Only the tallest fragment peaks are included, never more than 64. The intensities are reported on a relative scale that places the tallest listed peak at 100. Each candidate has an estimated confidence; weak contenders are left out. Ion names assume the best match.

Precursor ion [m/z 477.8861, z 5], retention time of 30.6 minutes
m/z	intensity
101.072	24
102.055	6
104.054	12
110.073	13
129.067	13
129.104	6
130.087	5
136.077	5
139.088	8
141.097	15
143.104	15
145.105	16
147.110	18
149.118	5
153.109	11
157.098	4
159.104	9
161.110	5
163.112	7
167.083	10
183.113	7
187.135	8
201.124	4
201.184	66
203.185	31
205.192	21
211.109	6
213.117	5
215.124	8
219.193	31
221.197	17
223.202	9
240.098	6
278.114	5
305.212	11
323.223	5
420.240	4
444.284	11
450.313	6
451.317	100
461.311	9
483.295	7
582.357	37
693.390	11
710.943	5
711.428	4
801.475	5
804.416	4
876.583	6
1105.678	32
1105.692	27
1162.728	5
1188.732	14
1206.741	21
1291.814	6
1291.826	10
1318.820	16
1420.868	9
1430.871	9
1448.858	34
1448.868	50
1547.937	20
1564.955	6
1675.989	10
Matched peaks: y1 +K(+304.21) (451.317); y2 +M (582.357); b1 +(+304.21)-R (461.311); b4 +K(+304.21)PD (1105.692); b5 +T (1206.741); b7 +IE (1448.868); b8 +V (1547.937); b9 +Q (1675.989); y3-NH3 (693.390); b2-NH3 (876.583); b5-H2O (1188.732); a7 (1420.868); Q immonium (101.072); E immonium (102.055); M immonium (104.054); tag ion (305.212)
Ranked matches:
1. (+304.21)-RK(+304.21)PDTIEVQQMK(+304.21), 0.99
PTMs: an iTRAQ 8-plex tag on the N-terminus, an iTRAQ 8-plex tag on K2 and an iTRAQ 8-plex tag on K12; Chemical formula: C83[13C]21H181N28[15N]3O29S; Monoisotopic mass: 2384.3978 Da; Precursor error: -1.5 ppm; Explained intensity: 40%; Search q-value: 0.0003; Observed mass: 2384.394 Da; Order not shown by the fragments: K2-D4, I6-E7

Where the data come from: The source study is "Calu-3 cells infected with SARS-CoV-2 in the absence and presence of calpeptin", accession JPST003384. The sample was taken from Homo sapiens. Proteins were subjected to digestion with trypsin. The mass spectrometer used for acquisition was TripleTOF 5600.